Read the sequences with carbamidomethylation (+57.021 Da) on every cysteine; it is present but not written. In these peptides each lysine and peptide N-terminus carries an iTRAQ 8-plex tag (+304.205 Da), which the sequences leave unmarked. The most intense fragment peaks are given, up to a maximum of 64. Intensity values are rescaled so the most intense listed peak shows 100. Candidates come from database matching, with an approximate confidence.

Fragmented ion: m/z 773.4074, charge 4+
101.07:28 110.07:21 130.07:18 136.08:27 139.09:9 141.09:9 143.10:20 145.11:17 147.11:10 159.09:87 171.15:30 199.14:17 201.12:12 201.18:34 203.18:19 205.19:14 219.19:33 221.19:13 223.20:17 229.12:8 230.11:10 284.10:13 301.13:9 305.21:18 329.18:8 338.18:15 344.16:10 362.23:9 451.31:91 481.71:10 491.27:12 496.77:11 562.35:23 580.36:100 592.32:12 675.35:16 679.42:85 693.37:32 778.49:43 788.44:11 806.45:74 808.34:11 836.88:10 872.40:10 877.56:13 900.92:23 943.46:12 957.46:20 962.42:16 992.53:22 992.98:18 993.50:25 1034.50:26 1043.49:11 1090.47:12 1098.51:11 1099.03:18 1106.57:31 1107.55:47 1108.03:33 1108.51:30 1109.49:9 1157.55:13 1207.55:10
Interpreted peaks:
y1	451.31
y2	580.36
y3	679.42
y4	778.49
y5	877.56
b1	362.23
b2	491.27
b3	592.32
b4	693.37
b5	806.45
b6	992.53
b7	1106.57
b12(2+)	836.88
b13(2+)	872.40
b14(2+)	900.92
b15(2+)	957.46
b16(2+)	992.98
b17(2+)	1043.49
y2-H2O	562.35
b4-H2O	675.35
b5-H2O	788.44
b17-H2O(2+)	1034.50
b18-H2O(2+)	1098.51
b18-NH3(2+)	1099.03
int(VV-CO)	171.15
int(VV)	199.14
int(VE-CO)	201.12
int(VE)	229.12
int(TQ)	230.11
int(WN)	301.13
int(TQV)	329.18
Q immonium	101.07
H immonium	110.07
W immonium	159.09
intact tag	305.21
Possible sequences:
* GETTLWNPGCDHAGIATQVVVEK (0.99)
Formula: C121[13C]14H216N36[15N]2O42S | Backbone bonds with an ion: 18 of 22 | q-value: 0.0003

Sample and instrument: Protein digestion was performed with trypsin. These spectra were measured on Q Exactive.